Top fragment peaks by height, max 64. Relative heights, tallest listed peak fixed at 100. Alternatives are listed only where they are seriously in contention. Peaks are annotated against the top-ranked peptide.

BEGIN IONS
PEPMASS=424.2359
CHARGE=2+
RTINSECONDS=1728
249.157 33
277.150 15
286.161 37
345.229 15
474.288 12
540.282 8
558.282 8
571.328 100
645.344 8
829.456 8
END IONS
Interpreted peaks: 249.157 = a2; 277.150 = b2; 286.161 = y5++; 345.229 = y3; 571.328 = y5
Rank 1: LYPEGLR [0.90]
Molecular formula: C39H62N10O11 | Mass error: -3.2 ppm | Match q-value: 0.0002 | Residues the ladder does not order: L1-Y2, P3-E4, G5-R7

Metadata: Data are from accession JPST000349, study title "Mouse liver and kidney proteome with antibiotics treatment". Source species: Mus musculus. Sample conditions: material: kidney. The proteins had been digested by trypsin. MS/MS acquired on TripleTOF 5600.